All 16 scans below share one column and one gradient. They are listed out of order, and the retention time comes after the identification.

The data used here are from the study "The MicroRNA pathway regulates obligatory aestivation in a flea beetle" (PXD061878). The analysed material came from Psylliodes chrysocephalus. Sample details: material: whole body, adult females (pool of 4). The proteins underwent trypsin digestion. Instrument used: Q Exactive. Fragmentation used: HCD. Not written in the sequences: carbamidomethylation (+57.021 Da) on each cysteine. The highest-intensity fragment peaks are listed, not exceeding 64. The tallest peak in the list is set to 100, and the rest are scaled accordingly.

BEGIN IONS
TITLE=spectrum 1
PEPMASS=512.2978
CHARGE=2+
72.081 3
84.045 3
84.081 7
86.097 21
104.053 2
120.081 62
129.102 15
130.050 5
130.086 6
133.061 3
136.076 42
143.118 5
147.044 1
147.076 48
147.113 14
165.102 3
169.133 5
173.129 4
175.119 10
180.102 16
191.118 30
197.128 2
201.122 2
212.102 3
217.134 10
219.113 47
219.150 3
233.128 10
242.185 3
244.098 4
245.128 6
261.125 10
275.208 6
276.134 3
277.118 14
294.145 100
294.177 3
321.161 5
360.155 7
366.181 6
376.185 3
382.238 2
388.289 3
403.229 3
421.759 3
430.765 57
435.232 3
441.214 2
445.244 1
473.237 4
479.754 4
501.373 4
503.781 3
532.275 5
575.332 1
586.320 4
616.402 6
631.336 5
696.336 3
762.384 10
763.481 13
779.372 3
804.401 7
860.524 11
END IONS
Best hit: YPFDILKK (almost certain)
Explained peaks: 120.081 = imm F | 430.765 = y7++ | 136.076 = imm Y | 86.097 = imm L/I | 129.102 = y1-H2O+ | 147.113 = y1+ | 763.481 = y6+ | 860.524 = y7+ | 261.125 = b2+ | 233.128 = a2+ | 360.155 = int(PFD) | 84.081 = imm K-NH3 | 616.402 = y5+ | 130.086 = y1-NH3+ | 275.208 = y2+ | 501.373 = y4+ | 473.237 = int(PFDI) | 586.320 = int(PFDIL) | 421.759 = y7-H2O++ | 503.781 = precursor-NH3++ | 388.289 = y3+ | 376.185 = int(FDI) | 382.238 = y6++
tR = 35.3 min

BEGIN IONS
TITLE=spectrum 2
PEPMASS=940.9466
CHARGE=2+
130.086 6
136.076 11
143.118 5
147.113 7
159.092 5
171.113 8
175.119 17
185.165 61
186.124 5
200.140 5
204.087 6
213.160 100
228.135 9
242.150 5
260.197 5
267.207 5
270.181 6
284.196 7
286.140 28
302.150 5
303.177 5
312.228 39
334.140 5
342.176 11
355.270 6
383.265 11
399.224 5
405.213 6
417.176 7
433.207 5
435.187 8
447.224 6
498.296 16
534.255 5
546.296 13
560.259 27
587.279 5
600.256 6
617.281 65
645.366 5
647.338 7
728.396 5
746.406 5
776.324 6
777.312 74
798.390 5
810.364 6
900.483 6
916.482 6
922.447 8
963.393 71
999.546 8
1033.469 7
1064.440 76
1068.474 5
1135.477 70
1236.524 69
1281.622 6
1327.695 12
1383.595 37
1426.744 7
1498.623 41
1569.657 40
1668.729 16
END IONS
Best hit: LVVADFTATWCGPCQR (almost certain)
Explained peaks: 213.160 = b2+ | 1064.440 = y8+ | 777.312 = y6+ | 963.393 = y7+ | 1135.477 = y9+ | 1236.524 = y10+ | 617.281 = y5+ | 185.165 = a2+ | 1498.623 = y12+ | 1569.657 = y13+ | 312.228 = b3+ | 1383.595 = y11+ | 286.140 = int(VAD) | 560.259 = y4+ | 175.119 = y1+ | 498.296 = b5+ | 1668.729 = y14+ | 383.265 = b4+ | 435.187 = int(ADFT) | 171.113 = int(VA) | 600.256 = y5-NH3+ | 270.181 = int(VVA) | 900.483 = b9-H2O+ | 355.270 = a4+ | 776.324 = y13-H2O++ | 746.406 = b7+ | 433.207 = int(VADF) | 159.092 = imm W | 334.140 = int(ADF) | 143.118 = int(VA-CO) | 728.396 = b7-H2O+ | 303.177 = y2+ | 645.366 = b6+
tR = 62.2 min

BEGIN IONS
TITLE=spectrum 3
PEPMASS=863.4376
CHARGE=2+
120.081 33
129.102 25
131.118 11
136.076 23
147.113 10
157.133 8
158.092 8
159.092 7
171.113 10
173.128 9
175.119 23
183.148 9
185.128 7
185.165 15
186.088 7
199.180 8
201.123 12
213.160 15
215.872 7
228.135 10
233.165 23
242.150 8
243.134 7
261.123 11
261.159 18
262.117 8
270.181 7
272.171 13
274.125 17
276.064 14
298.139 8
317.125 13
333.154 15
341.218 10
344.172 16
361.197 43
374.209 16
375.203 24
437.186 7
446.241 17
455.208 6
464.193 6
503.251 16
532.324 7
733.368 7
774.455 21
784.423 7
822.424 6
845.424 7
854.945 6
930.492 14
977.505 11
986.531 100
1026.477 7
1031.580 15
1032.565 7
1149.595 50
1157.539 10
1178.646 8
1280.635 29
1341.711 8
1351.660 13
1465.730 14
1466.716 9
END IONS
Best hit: IFNAMYPDLEFLPR (almost certain)
Explained peaks: 986.531 = y8+ | 1149.595 = y9+ | 120.081 = imm F | 1280.635 = y10+ | 375.203 = b3+ | 233.165 = a2+ | 175.119 = y1+ | 136.076 = imm Y | 774.455 = y6+ | 261.159 = b2+ | 446.241 = b4+ | 333.154 = int(FNA) | 317.125 = int(NAM) | 1351.660 = y11+ | 272.171 = y2+ | 261.123 = int(YP) | 158.092 = y1-NH3+ | 262.117 = int(FN) | 532.324 = y4+ | 243.134 = int(LE) | 733.368 = y12++ | 186.088 = int(NA) | 464.193 = int(FNAM)
tR = 77.8 min

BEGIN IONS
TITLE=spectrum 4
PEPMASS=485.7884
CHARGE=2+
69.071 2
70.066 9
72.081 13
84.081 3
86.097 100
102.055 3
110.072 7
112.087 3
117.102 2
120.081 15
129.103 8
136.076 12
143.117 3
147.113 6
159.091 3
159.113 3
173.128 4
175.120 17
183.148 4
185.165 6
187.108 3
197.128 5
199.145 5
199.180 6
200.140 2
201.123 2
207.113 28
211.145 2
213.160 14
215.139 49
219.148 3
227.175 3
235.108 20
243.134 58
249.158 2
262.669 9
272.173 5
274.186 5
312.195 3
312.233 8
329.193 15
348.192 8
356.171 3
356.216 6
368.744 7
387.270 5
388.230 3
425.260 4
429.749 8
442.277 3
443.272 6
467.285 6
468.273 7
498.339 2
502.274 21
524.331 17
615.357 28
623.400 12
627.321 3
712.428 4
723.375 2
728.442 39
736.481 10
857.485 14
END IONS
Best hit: IEILNNVR (almost certain)
Explained peaks: 86.097 = imm L/I | 243.134 = b2+ | 215.139 = a2+ | 728.442 = y6+ | 615.357 = y5+ | 502.274 = y4+ | 175.120 = y1+ | 857.485 = y7+ | 72.081 = imm V | 199.180 = int(IL-CO) | 356.216 = b3+ | 274.186 = y2+ | 227.175 = int(IL) | 102.055 = imm E | 112.087 = imm R-NH3 | 388.230 = y3+
tR = 31.1 min

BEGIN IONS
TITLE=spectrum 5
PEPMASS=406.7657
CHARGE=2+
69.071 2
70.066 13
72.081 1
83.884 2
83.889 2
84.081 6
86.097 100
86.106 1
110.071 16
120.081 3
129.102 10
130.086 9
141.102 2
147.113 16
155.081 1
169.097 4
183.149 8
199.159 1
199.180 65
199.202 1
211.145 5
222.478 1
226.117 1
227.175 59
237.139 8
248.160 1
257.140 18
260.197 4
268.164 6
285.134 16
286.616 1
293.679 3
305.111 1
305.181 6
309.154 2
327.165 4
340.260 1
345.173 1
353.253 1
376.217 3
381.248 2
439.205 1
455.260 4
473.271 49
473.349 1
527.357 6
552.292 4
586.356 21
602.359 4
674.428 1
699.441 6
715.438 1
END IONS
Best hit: ILIPAGTK (almost certain)
Explained peaks: 86.097 = imm L/I | 199.180 = a2+ | 227.175 = b2+ | 473.271 = y5+ | 586.356 = y6+ | 147.113 = y1+ | 70.066 = imm P | 129.102 = y1-H2O+ | 130.086 = y1-NH3+ | 183.149 = int(IP-CO) | 237.139 = y5++ | 305.181 = y3+ | 84.081 = imm K-NH3 | 699.441 = y7+ | 211.145 = int(IP) | 455.260 = y5-H2O+ | 327.165 = int(PAGT) | 169.097 = int(PA) | 376.217 = y4+ | 293.679 = y6++ | 141.102 = int(PA-CO) | 226.117 = int(PAG) | 248.160 = y2+ | 340.260 = b3+
Apparently also in the isolation window: HFPGLLK, 2+, precursor 406.24. Ions: 260.197 = y2+ | 285.134 = b2+ | 439.205 = b4+ | 527.357 = y5+ | 552.292 = b5+ | 674.428 = y6+
tR = 25.7 min

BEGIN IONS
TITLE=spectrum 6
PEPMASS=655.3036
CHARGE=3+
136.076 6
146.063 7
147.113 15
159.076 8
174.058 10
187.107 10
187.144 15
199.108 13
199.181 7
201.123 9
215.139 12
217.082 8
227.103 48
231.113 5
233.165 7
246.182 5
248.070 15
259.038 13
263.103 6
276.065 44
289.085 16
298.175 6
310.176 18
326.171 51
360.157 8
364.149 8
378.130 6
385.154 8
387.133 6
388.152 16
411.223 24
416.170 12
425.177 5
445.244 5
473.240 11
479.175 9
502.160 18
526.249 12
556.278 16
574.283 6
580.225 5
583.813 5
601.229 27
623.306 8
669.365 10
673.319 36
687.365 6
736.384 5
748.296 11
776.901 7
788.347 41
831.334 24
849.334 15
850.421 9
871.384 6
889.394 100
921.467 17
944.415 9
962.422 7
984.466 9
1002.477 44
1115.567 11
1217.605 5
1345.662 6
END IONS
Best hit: DCPEVFTLLTDFDTYK (almost certain)
Explained peaks: 889.394 = y7+ | 326.171 = int(PEV) | 227.103 = int(PE) | 276.065 = b2+ | 1002.477 = y8+ | 788.347 = y6+ | 673.319 = y5+ | 601.229 = b5+ | 411.223 = y3+ | 831.334 = b7-H2O+ | 310.176 = y2+ | 502.160 = b4+ | 147.113 = y1+ | 248.070 = a2+ | 187.144 = int(TL-CO) | 199.108 = int(PE-CO) | 215.139 = int(TL) | 526.249 = y4+ | 473.240 = int(PEVF) | 1115.567 = y9+ | 748.296 = b6+ | 984.466 = y8-H2O+ | 944.415 = b8-H2O+ | 479.175 = int(TDFD) | 217.082 = int(TD) | 364.149 = int(TDF) | 962.422 = b8+ | 378.130 = int(DFD) | 574.283 = int(PEVFT) | 871.384 = y7-H2O+ | 136.076 = imm Y | 263.103 = int(DF) | 387.133 = int(CPE) | 1345.662 = y11-H2O+
tR = 86.7 min

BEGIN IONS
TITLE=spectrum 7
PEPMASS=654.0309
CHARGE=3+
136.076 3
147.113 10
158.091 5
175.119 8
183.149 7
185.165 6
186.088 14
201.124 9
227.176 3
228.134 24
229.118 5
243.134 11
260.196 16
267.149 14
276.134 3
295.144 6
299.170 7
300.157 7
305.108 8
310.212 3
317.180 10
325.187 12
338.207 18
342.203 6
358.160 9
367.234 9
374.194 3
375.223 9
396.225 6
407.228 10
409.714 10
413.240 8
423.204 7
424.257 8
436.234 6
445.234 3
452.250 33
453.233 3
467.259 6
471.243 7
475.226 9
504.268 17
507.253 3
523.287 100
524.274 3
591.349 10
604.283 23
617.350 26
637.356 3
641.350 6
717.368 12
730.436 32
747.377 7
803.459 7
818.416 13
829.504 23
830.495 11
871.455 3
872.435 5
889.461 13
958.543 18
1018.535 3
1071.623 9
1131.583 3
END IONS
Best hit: FFQPINAALEVLLEDIK (almost certain)
Explained peaks: 730.436 = y6+ | 617.350 = y5+ | 829.504 = y7+ | 958.543 = y8+ | 504.268 = y4+ | 260.196 = y2+ | 267.149 = a2+ | 889.461 = b8+ | 818.416 = b7+ | 325.187 = int(PIN) | 147.113 = y1+ | 1071.623 = y9+ | 358.160 = int(LED) | 375.223 = y3+ | 413.240 = int(ALEV) | 299.170 = int(INA) | 423.204 = b3+ | 471.243 = int(LLED) | 747.377 = b6+ | 467.259 = int(PINAA) | 396.225 = int(PINA) | 342.203 = int(LEV) | 295.144 = b2+ | 872.435 = b8-NH3+ | 871.455 = b8-H2O+ | 1131.583 = b10+
tR = 93.5 min

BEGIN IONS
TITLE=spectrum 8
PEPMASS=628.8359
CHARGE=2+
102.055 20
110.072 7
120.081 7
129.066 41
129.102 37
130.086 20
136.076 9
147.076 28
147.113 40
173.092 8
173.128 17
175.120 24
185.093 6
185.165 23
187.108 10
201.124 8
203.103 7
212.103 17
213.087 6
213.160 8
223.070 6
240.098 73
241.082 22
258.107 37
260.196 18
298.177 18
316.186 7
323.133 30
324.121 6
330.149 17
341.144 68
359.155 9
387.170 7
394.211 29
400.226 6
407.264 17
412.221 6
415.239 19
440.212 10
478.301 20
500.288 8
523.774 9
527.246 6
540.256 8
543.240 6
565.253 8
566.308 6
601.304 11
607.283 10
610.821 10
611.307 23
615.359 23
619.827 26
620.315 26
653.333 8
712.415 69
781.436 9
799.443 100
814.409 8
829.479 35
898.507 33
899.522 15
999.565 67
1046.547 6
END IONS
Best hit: EQTVSPHAFLK (almost certain)
Explained peaks: 799.443 = y7+ | 240.098 = b2-H2O+ | 712.415 = y6+ | 341.144 = b3-H2O+ | 999.565 = y9+ | 147.113 = y1+ | 129.102 = y1-H2O+ | 258.107 = b2+ | 898.507 = y8+ | 619.827 = precursor-H2O++ | 620.315 = precursor-NH3++ | 615.359 = y5+ | 241.082 = b2-NH3+ | 478.301 = y4+ | 102.055 = a1+ | 130.086 = y1-NH3+ | 260.196 = y2+ | 407.264 = y3+ | 173.128 = int(TV-CO) | 440.212 = b4-H2O+ | 187.108 = int(VS) | 359.155 = b3+ | 781.436 = y7-H2O+ | 201.124 = int(TV) | 500.288 = y9++ | 120.081 = imm F | 110.072 = imm H | 566.308 = int(PHAFL) | 185.093 = int(SP) | 527.246 = b5-H2O+ | 400.226 = y7++
tR = 24.4 min

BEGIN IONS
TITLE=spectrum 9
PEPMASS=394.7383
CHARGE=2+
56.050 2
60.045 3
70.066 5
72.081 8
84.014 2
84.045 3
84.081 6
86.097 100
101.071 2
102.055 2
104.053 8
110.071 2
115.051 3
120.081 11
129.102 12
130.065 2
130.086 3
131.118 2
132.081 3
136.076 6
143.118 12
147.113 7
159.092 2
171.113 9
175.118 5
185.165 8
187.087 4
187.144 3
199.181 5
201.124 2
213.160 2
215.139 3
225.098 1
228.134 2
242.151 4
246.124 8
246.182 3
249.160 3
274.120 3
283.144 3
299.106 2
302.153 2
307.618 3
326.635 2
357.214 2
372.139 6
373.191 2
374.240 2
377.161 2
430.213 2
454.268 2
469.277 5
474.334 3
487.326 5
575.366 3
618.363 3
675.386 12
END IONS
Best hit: LGMLQVK (almost certain)
Explained peaks: 86.097 = imm L/I | 143.118 = a2+ | 129.102 = y1-H2O+ | 675.386 = y6+ | 171.113 = b2+ | 104.053 = imm M | 72.081 = imm V | 147.113 = y1+ | 84.081 = imm K-NH3 | 487.326 = y4+ | 242.151 = int(LQ) | 130.086 = y1-NH3+ | 618.363 = y5+ | 84.045 = imm Q-NH3 | 246.182 = y2+ | 101.071 = imm Q | 302.153 = b3+ | 373.191 = int(MLQ) | 357.214 = y3-NH3+ | 374.240 = y3+ | 430.213 = int(GMLQ) | 228.134 = int(QV)
tR = 28.2 min

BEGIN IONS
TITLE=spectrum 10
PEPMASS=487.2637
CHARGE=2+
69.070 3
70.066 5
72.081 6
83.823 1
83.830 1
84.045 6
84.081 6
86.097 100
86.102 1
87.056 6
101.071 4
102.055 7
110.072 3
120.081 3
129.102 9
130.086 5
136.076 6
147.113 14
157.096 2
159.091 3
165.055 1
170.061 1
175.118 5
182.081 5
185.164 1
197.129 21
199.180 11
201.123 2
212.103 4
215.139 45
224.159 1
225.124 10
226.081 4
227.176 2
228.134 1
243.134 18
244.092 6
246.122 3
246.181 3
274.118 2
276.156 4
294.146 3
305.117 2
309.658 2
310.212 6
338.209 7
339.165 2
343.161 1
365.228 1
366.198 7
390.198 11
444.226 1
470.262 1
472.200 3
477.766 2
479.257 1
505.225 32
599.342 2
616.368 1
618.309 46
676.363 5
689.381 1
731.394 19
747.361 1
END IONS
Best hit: ELILDNEK (almost certain)
Explained peaks: 86.097 = imm L/I | 618.309 = y5+ | 215.139 = a2+ | 505.225 = y4+ | 731.394 = y6+ | 243.134 = b2+ | 147.113 = y1+ | 199.180 = int(LI-CO) | 390.198 = y3+ | 225.124 = b2-H2O+ | 129.102 = y1-H2O+ | 102.055 = a1+ | 338.209 = b3-H2O+ | 366.198 = y6++ | 84.045 = imm E-H2O | 87.056 = imm N | 244.092 = int(NE) | 84.081 = imm K-NH3 | 130.086 = y1-NH3+ | 276.156 = y2+ | 226.081 = int(NE-H2O) | 472.200 = int(LDNE) | 227.176 = int(LI) | 309.658 = y5++ | 343.161 = int(LDN)
tR = 25.4 min

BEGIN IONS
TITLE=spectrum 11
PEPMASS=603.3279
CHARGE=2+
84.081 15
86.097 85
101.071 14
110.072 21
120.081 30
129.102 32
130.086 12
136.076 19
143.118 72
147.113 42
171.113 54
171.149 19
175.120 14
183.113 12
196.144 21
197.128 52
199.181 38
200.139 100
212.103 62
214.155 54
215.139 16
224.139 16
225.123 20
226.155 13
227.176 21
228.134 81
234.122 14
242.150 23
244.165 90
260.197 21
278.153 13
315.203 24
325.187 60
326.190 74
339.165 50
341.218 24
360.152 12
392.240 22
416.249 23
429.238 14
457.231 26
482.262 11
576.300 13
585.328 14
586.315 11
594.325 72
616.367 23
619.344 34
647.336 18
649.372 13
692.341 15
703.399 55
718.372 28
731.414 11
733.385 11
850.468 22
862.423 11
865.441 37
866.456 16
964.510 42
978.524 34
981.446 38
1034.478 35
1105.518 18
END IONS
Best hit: QLNFSSITAPK (almost certain)
Explained peaks: 244.165 = y2+ | 86.097 = imm L/I | 594.325 = precursor-H2O++ | 703.399 = y7+ | 214.155 = a2+ | 339.165 = b3-NH3+ | 147.113 = y1+ | 964.510 = y9+ | 129.102 = y1-H2O+ | 120.081 = imm F | 315.203 = y3+ | 616.367 = y6+ | 416.249 = y4+ | 242.150 = b2+ | 850.468 = y8+ | 225.123 = b2-NH3+ | 224.139 = b2-H2O+ | 84.081 = imm K-NH3 | 101.071 = a1+ | 226.155 = y2-H2O+ | 130.086 = y1-NH3+
tR = 38.6 min

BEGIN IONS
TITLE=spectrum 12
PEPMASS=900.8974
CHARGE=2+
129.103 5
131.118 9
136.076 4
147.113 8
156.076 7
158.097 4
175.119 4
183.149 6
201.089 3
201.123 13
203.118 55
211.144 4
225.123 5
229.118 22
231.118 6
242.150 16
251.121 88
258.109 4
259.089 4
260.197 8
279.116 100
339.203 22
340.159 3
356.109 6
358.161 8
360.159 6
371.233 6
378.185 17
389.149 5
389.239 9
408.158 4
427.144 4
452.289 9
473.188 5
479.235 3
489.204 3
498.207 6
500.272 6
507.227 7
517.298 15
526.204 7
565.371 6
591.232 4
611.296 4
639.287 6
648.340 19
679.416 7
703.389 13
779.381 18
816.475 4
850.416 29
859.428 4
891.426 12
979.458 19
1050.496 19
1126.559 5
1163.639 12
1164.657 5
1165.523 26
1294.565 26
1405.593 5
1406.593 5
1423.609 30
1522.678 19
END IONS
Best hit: FMVEEDAEAMMQELK (almost certain)
Explained peaks: 279.116 = b2+ | 251.121 = a2+ | 1423.609 = y12+ | 850.416 = y7+ | 1165.523 = y10+ | 1294.565 = y11+ | 229.118 = int(VE) | 1522.678 = y13+ | 648.340 = y5+ | 979.458 = y8+ | 1050.496 = y9+ | 779.381 = y6+ | 378.185 = b3+ | 517.298 = y4+ | 201.123 = int(VE-CO) | 389.239 = y3+ | 260.197 = y2+ | 147.113 = y1+ | 358.161 = int(VEE) | 507.227 = b4+ | 231.118 = int(MV) | 500.272 = y4-NH3+ | 371.233 = y3-H2O+ | 360.159 = int(MVE) | 1406.593 = y12-NH3+ | 473.188 = int(VEED) | 129.103 = y1-H2O+ | 1405.593 = y12-H2O+ | 389.149 = int(MQE) | 258.109 = int(QE) | 479.235 = a4+ | 489.204 = int(MVEE) | 201.089 = int(AE)
tR = 71.3 min

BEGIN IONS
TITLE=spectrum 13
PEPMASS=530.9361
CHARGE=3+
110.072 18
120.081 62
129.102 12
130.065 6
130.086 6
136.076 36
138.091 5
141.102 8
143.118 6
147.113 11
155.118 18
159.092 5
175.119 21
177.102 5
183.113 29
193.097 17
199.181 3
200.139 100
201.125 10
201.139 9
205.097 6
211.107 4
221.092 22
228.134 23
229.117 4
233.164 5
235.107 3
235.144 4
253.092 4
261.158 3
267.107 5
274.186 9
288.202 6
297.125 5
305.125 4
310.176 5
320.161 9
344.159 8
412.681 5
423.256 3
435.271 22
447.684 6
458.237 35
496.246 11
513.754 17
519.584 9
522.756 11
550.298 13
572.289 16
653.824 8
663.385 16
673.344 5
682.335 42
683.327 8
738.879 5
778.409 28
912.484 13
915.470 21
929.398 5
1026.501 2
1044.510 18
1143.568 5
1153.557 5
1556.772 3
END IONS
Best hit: NLGYVEHDLDFLR (almost certain)
Explained peaks: 200.139 = a2+ | 120.081 = imm F | 682.335 = y11++ | 136.076 = imm Y | 458.237 = y7++ | 778.409 = y6+ | 228.134 = b2+ | 221.092 = int(GY) | 435.271 = y3+ | 915.470 = y7+ | 175.119 = y1+ | 110.072 = imm H | 1044.510 = y8+ | 513.754 = y8-H2O++ | 193.097 = int(GY-CO) | 663.385 = y5+ | 572.289 = y9++ | 550.298 = y4+ | 522.756 = y8++ | 320.161 = int(GYV) | 653.824 = y10++ | 288.202 = y2+ | 233.164 = int(FL-CO) | 267.107 = int(EH) | 738.879 = y12++ | 1143.568 = y9+ | 253.092 = int(HD) | 211.107 = b2-NH3+ | 229.117 = int(VE) | 261.158 = int(FL) | 1026.501 = y8-H2O+
tR = 54.2 min

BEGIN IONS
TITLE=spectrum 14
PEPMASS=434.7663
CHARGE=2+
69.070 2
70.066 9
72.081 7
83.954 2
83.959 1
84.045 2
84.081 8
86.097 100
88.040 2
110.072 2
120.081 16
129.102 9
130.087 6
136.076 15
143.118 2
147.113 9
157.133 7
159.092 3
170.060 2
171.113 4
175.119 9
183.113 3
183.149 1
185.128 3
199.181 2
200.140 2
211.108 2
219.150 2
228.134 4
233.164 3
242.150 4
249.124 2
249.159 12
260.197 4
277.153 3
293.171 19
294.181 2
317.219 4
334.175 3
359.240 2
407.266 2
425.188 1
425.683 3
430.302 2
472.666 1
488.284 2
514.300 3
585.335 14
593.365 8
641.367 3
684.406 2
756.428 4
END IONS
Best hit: LGIPEALR (highly likely)
Explained peaks: 86.097 = imm L/I | 293.171 = y5++ | 585.335 = y5+ | 70.066 = imm P | 175.119 = y1+ | 157.133 = int(AL-CO) | 171.113 = b2+ | 185.128 = int(AL) | 143.118 = a2+ | 84.045 = imm E-H2O | 359.240 = y3+ | 488.284 = y4+
tR = 36.9 min

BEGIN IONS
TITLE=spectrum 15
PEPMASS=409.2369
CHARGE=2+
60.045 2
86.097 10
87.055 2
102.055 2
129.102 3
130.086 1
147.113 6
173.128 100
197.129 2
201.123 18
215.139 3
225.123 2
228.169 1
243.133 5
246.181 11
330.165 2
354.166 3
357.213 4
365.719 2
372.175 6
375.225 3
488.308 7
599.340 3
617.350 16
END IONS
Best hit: SLEIEVK (almost certain)
Explained peaks: 173.128 = a2+ | 201.123 = b2+ | 617.350 = y5+ | 246.181 = y2+ | 86.097 = imm L/I | 488.308 = y4+ | 372.175 = int(EIE) | 147.113 = y1+ | 243.133 = int(LE) | 357.213 = y3-H2O+ | 599.340 = y5-H2O+ | 375.225 = y3+ | 129.102 = y1-H2O+ | 215.139 = int(LE-CO) | 354.166 = int(EIE-H2O) | 225.123 = int(LE-H2O) | 102.055 = imm E | 60.045 = a1+ | 330.165 = b3+ | 365.719 = y6++ | 130.086 = y1-NH3+ | 228.169 = y2-H2O+
tR = 26.3 min

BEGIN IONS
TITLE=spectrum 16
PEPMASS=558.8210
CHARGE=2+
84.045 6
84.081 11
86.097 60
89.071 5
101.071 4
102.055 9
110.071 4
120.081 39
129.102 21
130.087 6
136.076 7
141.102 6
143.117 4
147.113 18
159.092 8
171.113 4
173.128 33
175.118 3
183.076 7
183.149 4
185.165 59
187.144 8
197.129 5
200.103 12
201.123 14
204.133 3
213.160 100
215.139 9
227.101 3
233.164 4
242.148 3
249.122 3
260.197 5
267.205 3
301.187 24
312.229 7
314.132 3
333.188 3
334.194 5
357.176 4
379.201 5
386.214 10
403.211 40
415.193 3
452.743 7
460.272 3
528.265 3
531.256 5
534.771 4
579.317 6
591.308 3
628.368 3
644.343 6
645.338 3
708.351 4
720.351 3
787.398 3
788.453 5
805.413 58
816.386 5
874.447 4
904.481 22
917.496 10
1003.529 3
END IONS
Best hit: IVVPESLTMK (almost certain)
Explained peaks: 213.160 = b2+ | 86.097 = imm L/I | 185.165 = a2+ | 805.413 = y7+ | 403.211 = y7++ | 173.128 = int(SL-CO) | 904.481 = y8+ | 129.102 = y1-H2O+ | 147.113 = y1+ | 201.123 = int(SL) | 84.081 = imm K-NH3 | 102.055 = imm E | 215.139 = int(LT) | 187.144 = int(LT-CO) | 452.743 = y8++ | 312.229 = b3+ | 579.317 = y5+ | 130.087 = y1-NH3+ | 84.045 = imm E-H2O | 197.129 = int(VP) | 379.201 = y3+ | 227.101 = int(PE) | 314.132 = int(PES) | 787.398 = y7-H2O+ | 528.265 = int(PESLT)
tR = 41.5 min